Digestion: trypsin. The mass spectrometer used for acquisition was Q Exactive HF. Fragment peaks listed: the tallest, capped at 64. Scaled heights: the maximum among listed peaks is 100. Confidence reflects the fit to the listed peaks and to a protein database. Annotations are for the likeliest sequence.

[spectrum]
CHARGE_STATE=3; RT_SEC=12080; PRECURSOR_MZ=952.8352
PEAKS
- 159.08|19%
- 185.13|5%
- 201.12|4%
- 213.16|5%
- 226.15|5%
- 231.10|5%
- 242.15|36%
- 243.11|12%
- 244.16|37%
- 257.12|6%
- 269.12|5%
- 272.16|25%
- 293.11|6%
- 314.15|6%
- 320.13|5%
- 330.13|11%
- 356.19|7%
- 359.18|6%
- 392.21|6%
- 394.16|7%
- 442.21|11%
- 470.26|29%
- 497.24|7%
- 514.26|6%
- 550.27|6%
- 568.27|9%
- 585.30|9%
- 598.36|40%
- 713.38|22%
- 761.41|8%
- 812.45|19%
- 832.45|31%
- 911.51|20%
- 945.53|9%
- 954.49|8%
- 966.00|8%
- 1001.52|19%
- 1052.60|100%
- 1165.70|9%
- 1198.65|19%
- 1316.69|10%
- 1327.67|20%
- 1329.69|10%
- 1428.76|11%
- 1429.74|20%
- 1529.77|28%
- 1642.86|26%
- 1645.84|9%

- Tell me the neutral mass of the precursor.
  (m/z − 1.00728) × 3 = 2855.484 Da.

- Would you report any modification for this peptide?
  Yes. The peptide carries the following: carbamidomethylation on C18.

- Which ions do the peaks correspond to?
  b2 (159.08); AL internal (185.13); SI internal (201.12); VL internal (213.16); y2-H2O (226.15); TE internal (231.10); LQ internal (242.15); QN internal (243.11); y2 (244.16); NAA internal (257.12); b3 (272.16); QNA internal (314.15); LQN internal (356.19); AGMV internal (359.18); y4 (470.26); b5-NH3 (497.24); b5 (514.26); b6-NH3 (568.27); b6 (585.30); y5 (598.36); y6 (713.38); y7 (812.45); y10 (1198.65); y11 (1327.67); b15 (1428.76); b16 (1529.77); y14 (1642.86)

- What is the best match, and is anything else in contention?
  SALQNAASIAGMVLTTEC[Carbamidomethyl]IIVDKPEPK, probability 99%